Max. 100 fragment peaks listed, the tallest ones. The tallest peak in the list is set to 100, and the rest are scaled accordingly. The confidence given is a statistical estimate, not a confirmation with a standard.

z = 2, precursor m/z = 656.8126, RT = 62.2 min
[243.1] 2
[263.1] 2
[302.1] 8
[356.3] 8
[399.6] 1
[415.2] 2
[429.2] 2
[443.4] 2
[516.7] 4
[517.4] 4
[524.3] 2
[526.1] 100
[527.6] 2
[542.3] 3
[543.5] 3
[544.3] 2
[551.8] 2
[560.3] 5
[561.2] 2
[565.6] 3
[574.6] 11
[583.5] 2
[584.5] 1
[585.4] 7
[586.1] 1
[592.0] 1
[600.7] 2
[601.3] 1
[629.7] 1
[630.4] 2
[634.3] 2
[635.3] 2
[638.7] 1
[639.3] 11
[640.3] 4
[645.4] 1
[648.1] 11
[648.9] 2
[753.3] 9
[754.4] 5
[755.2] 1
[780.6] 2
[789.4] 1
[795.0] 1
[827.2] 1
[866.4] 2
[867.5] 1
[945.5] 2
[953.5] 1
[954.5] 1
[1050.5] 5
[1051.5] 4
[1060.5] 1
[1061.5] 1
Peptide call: FDPSLTQRDSF
Reliability: 0.99
PTMs: none
Formula: C58H85N15O20
Mass error: +0.9 ppm
Explained intensity: 62%
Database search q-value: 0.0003
Source protein: Alpha-2-antiplasmin (SERPINF2, P08697)
Protein positions: 245-255
Protein's organism: Homo sapiens
Neutral mass: 1311.611 Da
Termini: one end was not made by the enzyme
Order not shown by the fragments: P3-L5, T6-Q7, R8-F11
Fragment ions:
y9-H2O++: 516.7
y4: 524.3
y9++: 526.1
b5-H2O: 542.3
b5: 560.3
b5 isotope: 561.2
b10++ or y10-H2O++: 574.6
y10++: 583.5
precursor-H2O++: 648.1
y6: 753.3
y6 isotope: 754.4
y9: 1050.5
y9 isotope: 1051.5

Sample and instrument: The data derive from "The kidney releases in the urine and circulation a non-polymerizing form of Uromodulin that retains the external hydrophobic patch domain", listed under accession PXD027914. Sample: Homo sapiens. Recorded for this sample: method: Orbitrap Fusion Lumos, chymotrypsin digest, CID. Protease used: chymotrypsin. Fragmentation technique: CID. MS2 resolution: low (0.5 m/z tolerance).